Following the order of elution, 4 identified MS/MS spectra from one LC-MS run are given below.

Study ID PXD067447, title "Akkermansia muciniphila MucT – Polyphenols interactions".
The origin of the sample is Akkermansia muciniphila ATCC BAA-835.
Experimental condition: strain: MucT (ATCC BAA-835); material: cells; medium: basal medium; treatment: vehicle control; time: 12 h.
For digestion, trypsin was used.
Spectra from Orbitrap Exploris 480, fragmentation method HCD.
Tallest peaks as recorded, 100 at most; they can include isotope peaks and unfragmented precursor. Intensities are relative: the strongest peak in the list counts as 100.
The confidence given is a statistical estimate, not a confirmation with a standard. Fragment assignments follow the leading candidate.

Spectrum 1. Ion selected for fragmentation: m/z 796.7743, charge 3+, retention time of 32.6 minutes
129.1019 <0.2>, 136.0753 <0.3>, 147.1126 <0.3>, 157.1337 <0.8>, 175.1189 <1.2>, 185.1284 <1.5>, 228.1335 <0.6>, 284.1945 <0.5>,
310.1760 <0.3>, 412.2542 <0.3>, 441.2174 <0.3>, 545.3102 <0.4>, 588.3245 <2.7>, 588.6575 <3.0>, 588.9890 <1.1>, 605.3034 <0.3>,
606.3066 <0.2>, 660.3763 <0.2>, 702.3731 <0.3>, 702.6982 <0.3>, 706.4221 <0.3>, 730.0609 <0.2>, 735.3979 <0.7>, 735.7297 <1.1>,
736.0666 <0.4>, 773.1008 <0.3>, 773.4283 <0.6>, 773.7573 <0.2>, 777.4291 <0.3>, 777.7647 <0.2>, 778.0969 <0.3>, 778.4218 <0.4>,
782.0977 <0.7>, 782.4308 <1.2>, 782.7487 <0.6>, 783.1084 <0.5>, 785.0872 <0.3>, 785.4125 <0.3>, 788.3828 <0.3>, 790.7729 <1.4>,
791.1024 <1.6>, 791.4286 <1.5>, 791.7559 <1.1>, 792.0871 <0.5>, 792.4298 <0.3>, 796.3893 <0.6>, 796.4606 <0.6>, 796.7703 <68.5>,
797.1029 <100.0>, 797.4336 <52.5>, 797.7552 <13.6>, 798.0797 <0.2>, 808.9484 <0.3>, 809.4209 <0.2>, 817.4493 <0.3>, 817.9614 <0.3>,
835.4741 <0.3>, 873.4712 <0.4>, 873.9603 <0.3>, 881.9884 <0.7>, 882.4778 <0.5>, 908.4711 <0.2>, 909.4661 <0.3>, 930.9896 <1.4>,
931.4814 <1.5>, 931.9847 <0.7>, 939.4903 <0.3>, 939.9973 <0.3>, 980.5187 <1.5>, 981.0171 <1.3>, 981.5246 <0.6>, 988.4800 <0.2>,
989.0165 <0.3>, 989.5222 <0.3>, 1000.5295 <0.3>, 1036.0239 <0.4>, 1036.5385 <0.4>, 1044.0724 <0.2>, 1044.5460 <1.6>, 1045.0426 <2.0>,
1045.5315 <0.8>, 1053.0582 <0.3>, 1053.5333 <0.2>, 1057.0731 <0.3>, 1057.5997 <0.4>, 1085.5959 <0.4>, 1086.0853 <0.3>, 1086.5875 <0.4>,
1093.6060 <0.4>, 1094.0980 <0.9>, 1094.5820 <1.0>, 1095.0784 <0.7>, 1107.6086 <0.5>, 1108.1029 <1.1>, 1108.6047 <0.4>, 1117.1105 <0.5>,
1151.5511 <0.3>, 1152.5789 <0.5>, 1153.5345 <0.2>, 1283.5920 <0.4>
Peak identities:
  175.1189 y1
  706.4221 y6
  835.4741 y7
  660.3763 y11^2
  817.4493 y14^2
  881.9884 y15^2
  939.4903 y16^2
  989.0165 y17^2
  1053.0582 y18^2
  702.3731 y18^3
  735.3979 y19^3
  185.1284 b2
  284.1945 b3
  412.2542 b4
  777.4291 b14^2
  1000.5295 b18^2
  1057.0731 b19^2
  1107.6086 b20^2
  773.4283 y13-17^2
  808.9484 y14-17^2
  873.4712 y15-17^2
  930.9896 y16-17^2
  980.5187 y17-17^2
  1044.0724 y18-18^2
  1044.5460 y18-17^2
  1093.6060 y19-18^2
  1094.0980 y19-17^2
  157.1337 a2
  790.7729 precursor-18^3
  796.7703 precursor^3
  228.1335 internal-VQ
  735.7297 y19^3 iso1
  736.0666 y19^3 iso2
  791.1024 precursor-18^3 iso1
  797.1029 precursor^3 iso1
  797.4336 precursor^3 iso2
  939.9973 y16^2 iso1
  981.0171 y17-17^2 iso1
  981.5246 y17-17^2 iso2
  989.5222 y17^2 iso1
  1045.0426 y18-17^2 iso1
  1108.1029 b20^2 iso1
  1108.6047 b20^2 iso2
Peptide call: ALVQVDEASRSQLREFGLLTR
How sure: 0.99
PTMs: none
Calculated monoisotopic mass: 2387.2921 Da
From protein: Small ribosomal subunit protein uS9 (rpsI, B2URH5)
Organism: Akkermansia muciniphila

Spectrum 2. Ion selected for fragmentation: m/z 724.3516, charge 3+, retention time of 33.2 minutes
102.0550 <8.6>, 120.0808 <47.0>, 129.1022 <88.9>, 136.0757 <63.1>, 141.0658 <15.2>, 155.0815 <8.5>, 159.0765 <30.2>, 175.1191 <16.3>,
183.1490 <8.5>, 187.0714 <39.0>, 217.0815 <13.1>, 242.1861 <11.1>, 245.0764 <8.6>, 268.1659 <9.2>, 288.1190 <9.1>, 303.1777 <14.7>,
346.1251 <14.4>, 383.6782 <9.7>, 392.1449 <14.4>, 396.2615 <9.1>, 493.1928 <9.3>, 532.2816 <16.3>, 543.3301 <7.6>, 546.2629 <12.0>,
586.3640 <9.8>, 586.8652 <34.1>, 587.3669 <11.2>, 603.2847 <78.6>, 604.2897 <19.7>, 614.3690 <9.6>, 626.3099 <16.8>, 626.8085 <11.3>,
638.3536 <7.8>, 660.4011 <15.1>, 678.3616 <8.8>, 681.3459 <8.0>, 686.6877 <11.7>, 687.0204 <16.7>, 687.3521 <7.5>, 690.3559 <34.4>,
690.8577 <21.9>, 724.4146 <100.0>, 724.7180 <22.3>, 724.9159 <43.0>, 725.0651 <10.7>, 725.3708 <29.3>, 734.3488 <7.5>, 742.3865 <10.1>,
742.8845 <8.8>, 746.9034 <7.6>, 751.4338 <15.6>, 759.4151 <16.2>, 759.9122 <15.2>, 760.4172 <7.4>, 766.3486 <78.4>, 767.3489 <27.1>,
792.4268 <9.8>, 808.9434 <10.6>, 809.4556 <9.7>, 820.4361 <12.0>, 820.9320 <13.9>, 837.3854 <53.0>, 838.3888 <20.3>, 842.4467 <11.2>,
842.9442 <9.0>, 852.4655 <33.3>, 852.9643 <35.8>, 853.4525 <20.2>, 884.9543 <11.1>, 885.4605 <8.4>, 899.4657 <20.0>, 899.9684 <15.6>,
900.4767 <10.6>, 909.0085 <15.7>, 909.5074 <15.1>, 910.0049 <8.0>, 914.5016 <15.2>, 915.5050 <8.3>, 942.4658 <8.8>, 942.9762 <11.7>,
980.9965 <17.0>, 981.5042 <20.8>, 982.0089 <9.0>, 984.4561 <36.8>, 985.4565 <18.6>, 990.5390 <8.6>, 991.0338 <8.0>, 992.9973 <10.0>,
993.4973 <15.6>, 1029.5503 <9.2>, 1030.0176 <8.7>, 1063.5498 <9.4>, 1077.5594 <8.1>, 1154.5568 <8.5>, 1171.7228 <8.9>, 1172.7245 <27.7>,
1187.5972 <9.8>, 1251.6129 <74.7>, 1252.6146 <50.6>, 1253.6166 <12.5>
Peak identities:
  175.1191 y1
  303.1777 y2
  546.2629 y4
  603.2847 y5
  766.3486 y6
  383.6782 y6^2
  837.3854 y7
  984.4561 y8
  1154.5568 y10
  1251.6129 y11
  626.3099 y11^2
  690.3559 y12^2
  746.9034 y13^2
  820.4361 y14^2
  884.9543 y15^2
  942.4658 y16^2
  992.9973 y17^2
  187.0714 b2
  288.1190 b3
  1187.5972 b11
  681.3459 y12-18^2
  159.0765 a2
  155.0815 internal-PG
  217.0815 internal-TD
  242.1861 internal-LK
  245.0764 internal-DE
  268.1659 internal-PGI
  346.1251 internal-ETD
  392.1449 internal-DEF
  396.2615 internal-LKPG
  493.1928 internal-TDEF
  102.0550 immonium E
  120.0808 immonium F
  136.0757 immonium Y
  604.2897 y5 iso1
  626.8085 y11^2 iso1
  690.8577 y12^2 iso1
  767.3489 y6 iso1
  820.9320 y14^2 iso1
  838.3888 y7 iso1
  885.4605 y15^2 iso1
  985.4565 y8 iso1
  993.4973 y17^2 iso1
  1252.6146 y11 iso1
  1253.6166 y11 iso2
Peptide call: GETDEFLKPGIFAYGNEQR
How sure: 0.99
PTMs: none
Calculated monoisotopic mass: 2170.0331 Da
From protein: 2,3-bisphosphoglycerate-independent phosphoglycerate mutase (gpmI, B2UMU5)
Organism: Akkermansia muciniphila

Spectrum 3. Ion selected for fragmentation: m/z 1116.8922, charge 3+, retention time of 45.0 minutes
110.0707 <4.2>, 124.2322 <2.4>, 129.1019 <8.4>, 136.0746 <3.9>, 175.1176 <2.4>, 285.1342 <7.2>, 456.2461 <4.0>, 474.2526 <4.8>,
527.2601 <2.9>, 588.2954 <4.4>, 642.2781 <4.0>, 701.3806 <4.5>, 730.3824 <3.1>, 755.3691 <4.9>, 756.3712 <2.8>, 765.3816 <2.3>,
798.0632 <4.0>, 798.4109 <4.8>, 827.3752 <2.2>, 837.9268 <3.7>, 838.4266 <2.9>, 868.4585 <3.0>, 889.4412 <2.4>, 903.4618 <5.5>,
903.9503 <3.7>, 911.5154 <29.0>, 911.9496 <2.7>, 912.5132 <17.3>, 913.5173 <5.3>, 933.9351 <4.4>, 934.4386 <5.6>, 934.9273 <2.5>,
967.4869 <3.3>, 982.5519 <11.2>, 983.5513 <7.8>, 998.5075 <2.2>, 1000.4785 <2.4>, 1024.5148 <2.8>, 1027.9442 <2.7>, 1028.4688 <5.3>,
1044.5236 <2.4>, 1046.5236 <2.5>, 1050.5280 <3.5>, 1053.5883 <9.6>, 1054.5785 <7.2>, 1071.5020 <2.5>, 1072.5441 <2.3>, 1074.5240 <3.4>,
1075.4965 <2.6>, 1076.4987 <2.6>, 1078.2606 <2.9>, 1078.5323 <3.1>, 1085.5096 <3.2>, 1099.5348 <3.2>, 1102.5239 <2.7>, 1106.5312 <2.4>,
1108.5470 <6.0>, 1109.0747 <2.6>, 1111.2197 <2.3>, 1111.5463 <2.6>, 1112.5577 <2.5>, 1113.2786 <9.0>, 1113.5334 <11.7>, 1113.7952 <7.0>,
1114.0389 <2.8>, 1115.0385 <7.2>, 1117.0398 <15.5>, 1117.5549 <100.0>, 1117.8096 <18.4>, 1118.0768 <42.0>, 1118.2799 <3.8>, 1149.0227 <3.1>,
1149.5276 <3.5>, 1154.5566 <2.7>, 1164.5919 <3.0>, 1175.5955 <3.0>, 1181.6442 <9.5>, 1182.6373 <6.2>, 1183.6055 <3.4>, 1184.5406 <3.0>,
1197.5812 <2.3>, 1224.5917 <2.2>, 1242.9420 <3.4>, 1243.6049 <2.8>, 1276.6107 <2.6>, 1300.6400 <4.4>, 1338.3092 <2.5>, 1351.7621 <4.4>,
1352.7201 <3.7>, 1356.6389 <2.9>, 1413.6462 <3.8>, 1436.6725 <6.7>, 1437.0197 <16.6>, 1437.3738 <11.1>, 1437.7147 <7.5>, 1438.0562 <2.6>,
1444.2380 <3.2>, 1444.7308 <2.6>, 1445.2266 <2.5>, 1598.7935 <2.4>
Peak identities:
  175.1176 y1
  474.2526 y4
  588.2954 y5
  701.3806 y6
  911.5154 y8
  982.5519 y9
  1053.5883 y10
  1181.6442 y11
  1351.7621 y13
  285.1342 b2
  527.2601 b4
  642.2781 b5
  755.3691 b6
  998.5075 b8
  933.9351 b16^2
  1027.9442 b18^2
  1224.5917 y23-18^2
  1300.6400 b11-17
  1075.4965 b19-18^2
  1111.2197 precursor-17^3
  110.0707 immonium H
  136.0746 immonium Y
  756.3712 b6 iso1
  912.5132 y8 iso1
  913.5173 y8 iso2
  934.4386 b16^2 iso1
  983.5513 y9 iso1
  1111.5463 precursor-17^3 iso1
  1182.6373 y11 iso1
Peptide call: HFLEDIKDGVYDGYVDMGIQAAPILNPAMR
How sure: 0.99
PTMs: none
Calculated monoisotopic mass: 3347.6319 Da
From protein: 2-alkenal reductase (Amuc_0669, B2UPX1)
Organism: Akkermansia muciniphila

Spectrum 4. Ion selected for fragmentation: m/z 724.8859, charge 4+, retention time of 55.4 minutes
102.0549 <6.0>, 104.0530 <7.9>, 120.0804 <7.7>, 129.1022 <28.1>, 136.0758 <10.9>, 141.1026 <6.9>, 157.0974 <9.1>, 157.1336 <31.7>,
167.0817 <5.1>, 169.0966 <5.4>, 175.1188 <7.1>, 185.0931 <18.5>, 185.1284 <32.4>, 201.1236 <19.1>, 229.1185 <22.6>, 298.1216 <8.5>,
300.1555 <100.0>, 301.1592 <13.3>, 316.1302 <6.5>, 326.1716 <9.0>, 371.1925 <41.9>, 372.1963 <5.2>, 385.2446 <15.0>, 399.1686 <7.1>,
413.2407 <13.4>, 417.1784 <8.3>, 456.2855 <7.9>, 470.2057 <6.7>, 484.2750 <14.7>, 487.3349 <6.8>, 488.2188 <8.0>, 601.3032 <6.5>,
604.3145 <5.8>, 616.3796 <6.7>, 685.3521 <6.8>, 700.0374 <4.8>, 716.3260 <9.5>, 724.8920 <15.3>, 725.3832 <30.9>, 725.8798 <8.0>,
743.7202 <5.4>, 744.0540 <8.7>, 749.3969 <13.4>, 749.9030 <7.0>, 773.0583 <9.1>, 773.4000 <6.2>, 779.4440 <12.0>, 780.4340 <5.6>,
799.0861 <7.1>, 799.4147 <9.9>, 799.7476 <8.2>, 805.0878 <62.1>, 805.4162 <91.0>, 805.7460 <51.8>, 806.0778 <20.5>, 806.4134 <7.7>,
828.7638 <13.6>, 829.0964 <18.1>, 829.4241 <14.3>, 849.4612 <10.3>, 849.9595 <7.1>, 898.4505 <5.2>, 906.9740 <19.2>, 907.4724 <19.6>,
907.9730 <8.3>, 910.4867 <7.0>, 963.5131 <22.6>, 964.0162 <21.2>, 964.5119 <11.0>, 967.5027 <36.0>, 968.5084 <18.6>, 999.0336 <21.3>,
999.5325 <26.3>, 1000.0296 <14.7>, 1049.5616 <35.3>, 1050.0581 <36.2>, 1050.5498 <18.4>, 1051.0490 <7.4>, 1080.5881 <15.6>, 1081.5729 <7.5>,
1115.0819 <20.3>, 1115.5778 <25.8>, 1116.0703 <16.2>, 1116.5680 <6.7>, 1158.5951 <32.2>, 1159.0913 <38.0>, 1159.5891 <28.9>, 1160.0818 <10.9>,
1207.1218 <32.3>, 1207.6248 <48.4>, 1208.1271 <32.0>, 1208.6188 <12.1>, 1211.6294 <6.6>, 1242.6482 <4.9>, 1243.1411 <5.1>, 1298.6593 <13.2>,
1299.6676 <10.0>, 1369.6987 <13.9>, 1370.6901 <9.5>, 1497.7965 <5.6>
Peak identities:
  175.1188 y1
  487.3349 y4
  616.3796 y5
  779.4440 y6
  910.4867 y7
  967.5027 y8
  1080.5881 y9
  1211.6294 y10
  1298.6593 y11
  1369.6987 y12
  685.3521 y12^2
  1497.7965 y13
  749.3969 y13^2
  849.4612 y15^2
  906.9740 y16^2
  963.5131 y17^2
  999.0336 y18^2
  1049.5616 y19^2
  700.0374 y19^3
  1115.0819 y20^2
  743.7202 y20^3
  1158.5951 y21^2
  1207.1218 y22^2
  805.0878 y22^3
  1242.6482 y23^2
  828.7638 y23^3
  185.1284 b2
  300.1555 b3
  413.2407 b4
  484.2750 b5
  898.4505 y16-17^2
  157.1336 a2
  385.2446 a4
  456.2855 a5
  141.1026 internal-AP-28
  157.0974 internal-PS-28
  167.0817 internal-PS-18
  169.0966 internal-AP
  185.0931 internal-PS
  201.1236 internal-SI
  229.1185 internal-DL
  298.1216 internal-PSM-18
  316.1302 internal-PSM
  371.1925 internal-ADLA
  417.1784 internal-PSMT
  488.2188 internal-PSMTA
  601.3032 internal-PSMTAL
  102.0549 immonium E
  104.0530 immonium M
  136.0758 immonium Y
  301.1592 b3 iso1
  372.1963 internal-ADLA iso1
  744.0540 y20^3 iso1
  749.9030 y13^2 iso1
  805.4162 y22^3 iso1
  805.7460 y22^3 iso2
  806.0778 y22^3 iso3
  829.0964 y23^3 iso1
  829.4241 y23^3 iso2
  849.9595 y15^2 iso1
  907.4724 y16^2 iso1
  907.9730 y16^2 iso2
  964.0162 y17^2 iso1
  964.5119 y17^2 iso2
  968.5084 y8 iso1
  999.5325 y18^2 iso1
  1000.0296 y18^2 iso2
  1050.0581 y19^2 iso1
  1115.5778 y20^2 iso1
  1116.0703 y20^2 iso2
  1116.5680 y20^2 iso3
  1159.0913 y21^2 iso1
  1159.5891 y21^2 iso2
  1160.0818 y21^2 iso3
  1207.6248 y22^2 iso1
  1208.1271 y22^2 iso2
  1208.6188 y22^2 iso3
  1243.1411 y23^2 iso1
  1299.6676 y11 iso1
Peptide call: IADLAPSMTALDSIKASMLGMYEKLAR
How sure: 0.90
PTMs: none
Calculated monoisotopic mass: 2895.4908 Da
From protein: Uncharacterized protein (Amuc_0513, B2UNY1)
Organism: Akkermansia muciniphila